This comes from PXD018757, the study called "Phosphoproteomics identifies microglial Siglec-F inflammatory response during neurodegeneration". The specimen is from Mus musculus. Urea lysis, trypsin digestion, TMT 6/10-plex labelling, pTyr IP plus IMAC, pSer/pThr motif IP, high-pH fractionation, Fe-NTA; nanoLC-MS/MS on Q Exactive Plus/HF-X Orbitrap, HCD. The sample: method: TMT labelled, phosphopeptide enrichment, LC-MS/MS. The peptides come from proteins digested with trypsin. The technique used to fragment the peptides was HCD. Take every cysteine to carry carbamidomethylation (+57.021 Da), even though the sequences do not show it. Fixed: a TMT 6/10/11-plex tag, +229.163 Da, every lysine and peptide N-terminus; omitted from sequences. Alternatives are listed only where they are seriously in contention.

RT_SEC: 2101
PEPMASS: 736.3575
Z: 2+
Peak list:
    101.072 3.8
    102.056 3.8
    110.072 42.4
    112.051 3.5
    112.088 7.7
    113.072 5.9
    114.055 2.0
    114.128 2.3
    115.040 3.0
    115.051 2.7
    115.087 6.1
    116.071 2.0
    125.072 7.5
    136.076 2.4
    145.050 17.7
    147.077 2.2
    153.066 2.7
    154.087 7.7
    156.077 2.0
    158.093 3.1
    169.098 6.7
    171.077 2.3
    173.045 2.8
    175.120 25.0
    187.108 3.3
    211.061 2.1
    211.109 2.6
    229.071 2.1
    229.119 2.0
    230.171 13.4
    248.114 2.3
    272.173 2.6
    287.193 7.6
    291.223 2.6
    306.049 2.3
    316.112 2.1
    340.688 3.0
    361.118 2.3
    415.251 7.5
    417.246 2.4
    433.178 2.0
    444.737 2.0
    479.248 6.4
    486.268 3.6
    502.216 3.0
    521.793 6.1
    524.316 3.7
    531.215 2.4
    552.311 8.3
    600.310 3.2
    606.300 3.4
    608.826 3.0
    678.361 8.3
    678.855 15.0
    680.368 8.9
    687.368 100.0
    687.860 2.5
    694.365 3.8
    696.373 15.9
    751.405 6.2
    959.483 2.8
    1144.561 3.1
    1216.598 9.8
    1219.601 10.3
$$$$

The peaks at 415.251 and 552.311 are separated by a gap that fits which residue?
That is a gap of 137.060, so it matches histidine (H) (residue mass 137.059).

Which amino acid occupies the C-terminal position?
Arginine, R.

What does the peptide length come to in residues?
It contains 10 residues.

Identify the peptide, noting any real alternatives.
* GQHQAHS(+79.97)LER - 99%

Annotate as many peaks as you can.
101.072 (Q immonium), 102.056 (E immonium), 110.072 (H immonium), 112.088 (R-NH3 immonium), 158.093 (y1-NH3), 175.120 (y1), 230.171 (intact tag), 287.193 (b1), 415.251 (b2), 417.246 (y3), 444.737 (b6²⁺), 479.248 (b7-H3PO4²⁺), 486.268 (y4-H3PO4), 524.316 (a3), 552.311 (b3), 600.310 (b9-H3PO4²⁺), 680.368 (b4), 687.368 (precursor-H3PO4²⁺), 694.365 (y6-H3PO4), 751.405 (b5), 959.483 (y8-H3PO4)